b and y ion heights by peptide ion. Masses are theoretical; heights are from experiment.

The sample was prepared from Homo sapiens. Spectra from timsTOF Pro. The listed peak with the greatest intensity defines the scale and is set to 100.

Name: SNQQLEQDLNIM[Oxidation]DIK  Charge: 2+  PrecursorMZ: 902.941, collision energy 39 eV
260.1969 | 100 y2
458.1994 | 74 b4
522.2592 | 75 y4
635.3433 | 44 y5
700.3260 | 88 b6
749.3862 | 72 y6
862.4703 | 57 y7
943.4116 | 51 b8
977.4972 | 11 y8
1234.5984 | 34 y10
1347.6825 | 54 y11
1545.6849 | 32 b13

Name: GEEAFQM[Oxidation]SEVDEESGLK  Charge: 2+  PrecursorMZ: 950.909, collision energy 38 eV
404.2504 | 68 y4
534.2195 | 68 b5
662.2780 | 89 b6
777.3625 | 77 y7
809.3134 | 100 b7
896.3455 | 61 b8
1092.5055 | 38 y10
1239.5409 | 21 y11

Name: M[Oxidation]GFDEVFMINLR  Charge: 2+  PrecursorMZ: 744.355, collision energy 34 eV
352.1326 | 28 b3
402.2459 | 65 y3
467.1595 | 52 b4
515.3300 | 33 y4
646.3705 | 100 y5
695.2705 | 53 b6
793.4389 | 89 y6
892.5073 | 63 y7
973.3794 | 20 b8
1021.5499 | 35 y8
1086.4635 | 23 b9
1136.5769 | 70 y9

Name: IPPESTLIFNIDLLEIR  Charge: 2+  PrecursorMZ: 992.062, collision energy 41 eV
417.2456 | 61 y3
643.4138 | 64 y5
738.4033 | 66 b7
851.4873 | 100 b8
871.5247 | 51 y7
985.5677 | 34 y8
1132.6361 | 14 y9

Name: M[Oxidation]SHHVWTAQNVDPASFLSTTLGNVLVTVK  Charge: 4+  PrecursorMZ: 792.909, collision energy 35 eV
509.1925 | 76 b4
547.7454 | 100 b9²⁺
559.3813 | 47 y5
604.7669 | 73 b10²⁺
608.2609 | 97 b5
654.3011 | 58 b11²⁺
658.4498 | 43 y6
711.8146 | 92 b12²⁺
772.4927 | 32 y7
794.3403 | 77 b6
795.8596 | 63 b14²⁺
829.5142 | 34 y8
895.3879 | 50 b7
942.5983 | 38 y9
966.4250 | 50 b8
969.4518 | 61 b17²⁺
1094.4836 | 56 b9
1144.6936 | 52 y11
1170.5575 | 8 b21²⁺
1231.7256 | 69 y12
1256.0897 | 45 b23²⁺